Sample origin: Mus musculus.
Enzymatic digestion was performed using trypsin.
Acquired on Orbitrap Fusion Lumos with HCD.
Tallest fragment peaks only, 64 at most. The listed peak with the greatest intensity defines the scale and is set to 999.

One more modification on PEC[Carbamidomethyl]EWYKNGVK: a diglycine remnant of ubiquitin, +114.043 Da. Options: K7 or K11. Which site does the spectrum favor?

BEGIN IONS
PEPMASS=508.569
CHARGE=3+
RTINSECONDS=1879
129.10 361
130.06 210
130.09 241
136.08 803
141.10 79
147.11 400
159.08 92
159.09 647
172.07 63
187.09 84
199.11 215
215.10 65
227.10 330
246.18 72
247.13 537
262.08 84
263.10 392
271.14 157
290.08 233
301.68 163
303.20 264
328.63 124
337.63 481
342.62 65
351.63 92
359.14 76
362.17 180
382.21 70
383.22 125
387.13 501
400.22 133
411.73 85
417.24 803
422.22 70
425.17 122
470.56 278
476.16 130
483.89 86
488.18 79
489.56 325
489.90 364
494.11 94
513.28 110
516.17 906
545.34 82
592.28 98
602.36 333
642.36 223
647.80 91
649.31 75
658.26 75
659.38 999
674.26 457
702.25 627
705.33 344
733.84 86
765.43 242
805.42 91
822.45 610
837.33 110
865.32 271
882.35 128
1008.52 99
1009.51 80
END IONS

K7 carries the modification: PEC[Carbamidomethyl]EWYK[GG]NGVK. y1 at 147.11, y2 at 246.18 and y3 at 303.20 can be matched with the modification on K7, but not with it on K11.

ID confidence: 99%
Peak annotations: y1-H2O = 129.10; y1-NH3 = 130.09; imm(Y) = 136.08; y1 = 147.11; imm(W) = 159.09; int. NG = 172.07; a2 = 199.11; b2 = 227.10; y2 = 246.18; int. EC[Carbamidomethyl]-CO = 262.08; int. NGV = 271.14; int. EC[Carbamidomethyl] = 290.08; y3 = 303.20; a3 = 359.14; b3 = 387.13; y4-NH3 = 400.22; y6 2+ = 411.73; y4 = 417.24; int. C[Carbamidomethyl]EW = 476.16; a4 = 488.18; int. K[GG]NGV = 513.28; b4 = 516.17; y5-NH3 = 642.36; y9 2+ = 649.31; y5 = 659.38; a5 = 674.26; b5 = 702.25; y6-NH3 = 805.42; y6 = 822.45; a6 = 837.33; b6 = 865.32; y7 = 1008.52